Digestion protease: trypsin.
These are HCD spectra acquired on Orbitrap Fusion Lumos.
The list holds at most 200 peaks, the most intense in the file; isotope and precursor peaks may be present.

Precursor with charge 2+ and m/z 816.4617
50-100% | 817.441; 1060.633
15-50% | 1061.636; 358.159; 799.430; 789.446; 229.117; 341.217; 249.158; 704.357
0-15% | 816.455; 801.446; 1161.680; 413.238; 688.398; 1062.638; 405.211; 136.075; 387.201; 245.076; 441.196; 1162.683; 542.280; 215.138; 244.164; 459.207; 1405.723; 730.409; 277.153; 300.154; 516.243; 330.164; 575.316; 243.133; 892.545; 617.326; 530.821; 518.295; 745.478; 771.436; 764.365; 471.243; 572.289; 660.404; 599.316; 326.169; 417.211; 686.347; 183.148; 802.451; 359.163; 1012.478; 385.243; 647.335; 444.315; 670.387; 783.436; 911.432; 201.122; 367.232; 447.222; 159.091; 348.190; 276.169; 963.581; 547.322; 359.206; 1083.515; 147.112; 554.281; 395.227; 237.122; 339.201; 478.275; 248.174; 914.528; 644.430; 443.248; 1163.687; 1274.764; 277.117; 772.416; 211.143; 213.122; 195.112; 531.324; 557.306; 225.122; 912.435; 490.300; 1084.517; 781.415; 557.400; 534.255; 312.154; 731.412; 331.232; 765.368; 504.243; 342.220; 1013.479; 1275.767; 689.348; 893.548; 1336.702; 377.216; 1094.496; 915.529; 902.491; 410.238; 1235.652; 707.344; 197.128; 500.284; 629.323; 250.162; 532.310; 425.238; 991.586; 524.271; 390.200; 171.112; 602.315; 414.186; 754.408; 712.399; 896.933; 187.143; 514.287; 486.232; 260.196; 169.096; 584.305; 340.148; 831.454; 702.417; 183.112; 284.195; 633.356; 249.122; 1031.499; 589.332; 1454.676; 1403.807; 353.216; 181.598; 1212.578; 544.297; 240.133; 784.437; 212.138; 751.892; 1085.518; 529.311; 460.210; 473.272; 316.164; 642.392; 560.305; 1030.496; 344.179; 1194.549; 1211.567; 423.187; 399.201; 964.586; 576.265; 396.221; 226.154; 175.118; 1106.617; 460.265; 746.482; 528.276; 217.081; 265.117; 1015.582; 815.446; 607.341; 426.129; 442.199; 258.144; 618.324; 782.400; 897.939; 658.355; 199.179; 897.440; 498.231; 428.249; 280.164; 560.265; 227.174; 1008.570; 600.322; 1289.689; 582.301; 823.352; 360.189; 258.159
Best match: LDELTPAFTSLLAIK - 99%
PTMs: none | Molecular formula: C76H126N16O23 | Calculated monoisotopic mass: 1630.9182 Da | Matched intensity: 33% | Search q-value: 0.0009 | Termini: one end was not made by the enzyme | Residues whose order the peaks leave open: L1-D2
Peaks accounted for: 147.112 [y(1)], 201.122 [a(2)], 229.117 [b(2)], 260.196 [y(2)], 316.164 [internal PAF], 326.169 [internal ELT-H2O], 330.164 [a(3)], 331.232 [y(3)], 340.148 [b(3)-H2O], 344.179 [internal ELT], 358.159 [b(3)], 359.163 [b(3) iso1], 385.243 [internal SLLA], 417.211 [internal TPAF], 443.248 [a(4)], 444.315 [y(4)], 459.207 [internal DELT], 460.210 [internal DELT iso1], 471.243 [b(4)], 504.243 [internal PAFTS], 530.821 [y(10)++], 531.324 [y(10)++ iso1], 544.297 [a(5)], 554.281 [b(5)-H2O], 557.400 [y(5)], 572.289 [b(5)], 617.326 [internal PAFTSL], 618.324 [internal PAFTSL iso1], 644.430 [y(6)], 745.478 [y(7)], 746.482 [y(7) iso1], 892.545 [y(8)], 893.548 [y(8) iso1], 963.581 [y(9)], 964.586 [y(9) iso1], 1060.633 [y(10)], 1061.636 [y(10) iso1], 1062.638 [y(10) iso2], 1161.680 [y(11)], 1162.683 [y(11) iso1], 1163.687 [y(11) iso2], 1274.764 [y(12)], 1275.767 [y(12) iso1], 1403.807 [y(13)]